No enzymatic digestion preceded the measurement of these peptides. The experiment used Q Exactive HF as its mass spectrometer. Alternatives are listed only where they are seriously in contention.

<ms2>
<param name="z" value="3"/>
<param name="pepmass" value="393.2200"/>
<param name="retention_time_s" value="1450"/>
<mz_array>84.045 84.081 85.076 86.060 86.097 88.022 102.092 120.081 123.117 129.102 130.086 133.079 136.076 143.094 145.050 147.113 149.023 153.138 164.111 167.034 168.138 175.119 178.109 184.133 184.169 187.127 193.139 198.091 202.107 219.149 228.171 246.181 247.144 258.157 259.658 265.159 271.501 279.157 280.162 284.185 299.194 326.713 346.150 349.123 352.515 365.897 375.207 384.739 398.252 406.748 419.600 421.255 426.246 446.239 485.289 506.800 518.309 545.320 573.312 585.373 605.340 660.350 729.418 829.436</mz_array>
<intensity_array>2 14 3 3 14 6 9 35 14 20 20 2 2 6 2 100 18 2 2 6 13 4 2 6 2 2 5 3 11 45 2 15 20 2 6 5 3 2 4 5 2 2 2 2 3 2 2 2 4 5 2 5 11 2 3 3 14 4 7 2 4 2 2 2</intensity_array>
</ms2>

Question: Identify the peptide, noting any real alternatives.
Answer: RTPAFSPFVR 0.99

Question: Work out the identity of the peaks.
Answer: y1 = 175.119, y3 = 421.255, y4 = 518.309, y4++ = 259.658, y5 = 605.340, b2 = 258.157, b3++ = 178.109, b4 = 426.246, b5 = 573.312, b6 = 660.350, a4 = 398.252, a5 = 545.320, F immonium = 120.081

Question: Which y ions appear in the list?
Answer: y1, y3, y4 and y5.

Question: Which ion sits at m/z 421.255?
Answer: m/z 421.255: y3, the last 3 residues (FVR), charge 1+.

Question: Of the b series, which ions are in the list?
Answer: b2, b3, b4, b5 and b6.